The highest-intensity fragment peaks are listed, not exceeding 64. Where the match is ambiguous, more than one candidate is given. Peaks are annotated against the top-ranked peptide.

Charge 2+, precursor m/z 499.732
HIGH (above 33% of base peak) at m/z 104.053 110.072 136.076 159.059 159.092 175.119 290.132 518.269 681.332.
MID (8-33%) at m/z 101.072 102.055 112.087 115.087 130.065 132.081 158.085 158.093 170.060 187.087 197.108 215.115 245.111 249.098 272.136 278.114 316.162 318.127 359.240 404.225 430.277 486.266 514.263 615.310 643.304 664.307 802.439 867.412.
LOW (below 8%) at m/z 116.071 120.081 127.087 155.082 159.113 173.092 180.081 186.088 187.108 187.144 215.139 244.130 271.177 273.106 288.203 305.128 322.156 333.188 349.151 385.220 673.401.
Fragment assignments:
104.053  M immonium
112.087  R-NH3 immonium
136.076  Y immonium
155.082  int(AT-H2O)
158.093  y1-NH3
159.092  W immonium
173.092  int(AT)
175.119  y1
186.088  int(NA)
215.115  y2-NH3
278.114  int(YN)
290.132  a2
316.162  y3-NH3
318.127  b2
333.188  y3
349.151  int(YNA)
404.225  y4
518.269  y5
664.307  y6-NH3
681.332  y6
867.412  y7
ID: MWYNATGR (99%)
Calculated monoisotopic mass: 997.4440 Da
Share of listed intensity explained: 58%
Precursor neutral mass: 997.449 Da
Residues the ladder does not order: T6-G7

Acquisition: Protein digestion was performed with trypsin. Measured on Q Exactive.